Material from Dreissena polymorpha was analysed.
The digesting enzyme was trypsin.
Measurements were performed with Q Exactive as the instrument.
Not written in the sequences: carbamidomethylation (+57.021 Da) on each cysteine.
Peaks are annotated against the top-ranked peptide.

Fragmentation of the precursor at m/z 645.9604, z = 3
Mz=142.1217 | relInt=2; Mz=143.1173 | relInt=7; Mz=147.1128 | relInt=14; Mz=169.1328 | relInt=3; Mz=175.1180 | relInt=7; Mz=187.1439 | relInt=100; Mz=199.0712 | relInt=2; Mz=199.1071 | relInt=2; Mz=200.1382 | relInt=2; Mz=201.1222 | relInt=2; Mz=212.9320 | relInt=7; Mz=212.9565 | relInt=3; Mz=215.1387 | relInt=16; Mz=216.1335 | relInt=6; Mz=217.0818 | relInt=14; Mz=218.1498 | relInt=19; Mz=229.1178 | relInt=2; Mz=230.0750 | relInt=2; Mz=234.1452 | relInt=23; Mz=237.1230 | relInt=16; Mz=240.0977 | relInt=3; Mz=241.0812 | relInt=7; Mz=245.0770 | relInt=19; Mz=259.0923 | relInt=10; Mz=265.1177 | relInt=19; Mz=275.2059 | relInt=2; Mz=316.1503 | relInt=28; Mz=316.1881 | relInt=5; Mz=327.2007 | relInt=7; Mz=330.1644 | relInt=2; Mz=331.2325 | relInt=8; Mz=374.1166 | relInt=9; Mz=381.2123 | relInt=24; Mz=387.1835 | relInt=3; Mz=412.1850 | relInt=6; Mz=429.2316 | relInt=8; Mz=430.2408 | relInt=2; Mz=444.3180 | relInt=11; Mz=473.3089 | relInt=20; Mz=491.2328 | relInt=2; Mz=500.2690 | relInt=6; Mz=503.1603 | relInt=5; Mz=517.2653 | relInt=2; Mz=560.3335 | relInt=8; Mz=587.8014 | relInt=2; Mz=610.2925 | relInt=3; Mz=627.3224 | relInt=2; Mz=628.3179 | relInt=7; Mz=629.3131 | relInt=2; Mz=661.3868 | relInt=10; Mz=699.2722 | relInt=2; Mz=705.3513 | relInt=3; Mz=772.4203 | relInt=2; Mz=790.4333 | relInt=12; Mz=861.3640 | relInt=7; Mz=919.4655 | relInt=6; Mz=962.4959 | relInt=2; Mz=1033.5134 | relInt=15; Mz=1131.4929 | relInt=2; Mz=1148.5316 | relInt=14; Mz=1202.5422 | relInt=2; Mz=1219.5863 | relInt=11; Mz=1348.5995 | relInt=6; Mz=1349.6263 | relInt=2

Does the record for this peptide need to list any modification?
No reportable modification.

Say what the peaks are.
147.11,y(1) +K
275.21,y(2) +K
473.31,y(4) +PT
560.33,y(5) +S
661.39,y(6) +T
790.43,y(7) +E
919.47,y(8) +E
1033.51,y(9) +N
517.27,y(9)^2
1148.53,y(10) +D
1219.59,y(11) +A
610.29,y(11)^2
1348.60,y(12) +E
861.36,y(15)^2 +DEE
215.14,b(2) +TL
330.16,b(3) +D
772.42,y(7)-H2O
1202.54,y(11)-NH3
699.27,b(6)-H2O
187.14,a(2)
199.11,int. PT
201.12,int. LD-CO
217.08,int. DE-CO
229.12,int. LD
230.08,int. DN
241.08,int. EE-H2O
245.08,int. DE
259.09,int. EE
327.20,int. PTK
374.12,int. DEE
387.18,int. TSPT
503.16,int. DEEE

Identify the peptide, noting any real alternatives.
{"TLDEEEADNEETSPTKK": "firm"}

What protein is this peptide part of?
Uncharacterized protein (DPMN_012793, A0A9D4N345), residues 91 to 107.

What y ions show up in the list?
y1, y2, y4, y5, y6, y7, y8, y9, y10, y11, y12 and y15.